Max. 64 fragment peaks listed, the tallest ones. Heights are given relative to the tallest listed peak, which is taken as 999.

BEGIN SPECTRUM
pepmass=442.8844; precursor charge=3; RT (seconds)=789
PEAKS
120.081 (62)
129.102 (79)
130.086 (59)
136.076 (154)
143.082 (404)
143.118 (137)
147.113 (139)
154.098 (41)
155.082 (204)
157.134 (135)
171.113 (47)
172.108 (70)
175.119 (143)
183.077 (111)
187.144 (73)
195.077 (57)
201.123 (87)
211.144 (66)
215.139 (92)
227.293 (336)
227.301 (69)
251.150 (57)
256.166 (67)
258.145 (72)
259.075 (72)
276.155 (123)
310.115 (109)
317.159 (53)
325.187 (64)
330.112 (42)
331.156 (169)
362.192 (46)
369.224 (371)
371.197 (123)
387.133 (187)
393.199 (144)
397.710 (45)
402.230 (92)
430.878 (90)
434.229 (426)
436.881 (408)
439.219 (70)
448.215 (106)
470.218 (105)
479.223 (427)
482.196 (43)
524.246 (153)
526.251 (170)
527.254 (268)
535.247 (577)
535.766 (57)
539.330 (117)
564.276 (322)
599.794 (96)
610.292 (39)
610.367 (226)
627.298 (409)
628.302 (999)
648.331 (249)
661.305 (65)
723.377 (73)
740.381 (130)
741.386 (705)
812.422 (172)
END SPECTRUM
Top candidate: QAGLGN[Deamidated]HLSGSER (very strong)
Modified residues: deamidation on N6; Chemical formula: C53H87N19O21; Mass error: -0.8 ppm; Matched intensity: 33%; Species: Homo sapiens; Order taken from the database: G5-N6, G10-E12
Peak annotations: 172.108 a2 | 175.119 y1 | 183.077 b2-NH3 | 258.145 int. LSG | 310.115 int. GN[Deamidated]H | 331.156 b7-H2O(2+) | 393.199 y7(2+) | 436.881 prec-H2O(3+) | 448.215 y4 | 470.218 y9-H2O(2+) | 479.223 y9(2+) | 524.246 b6-H2O | 527.254 y10-NH3(2+) | 535.247 y5 | 535.766 y10(2+) | 564.276 y11(2+) | 599.794 y12(2+) | 648.331 y6 | 661.305 b7-H2O

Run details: The origin of the sample is Homo sapiens. Enzyme used for proteolysis: trypsin. Acquisition details: instrument Orbitrap Exploris 480, fragmentation HCD.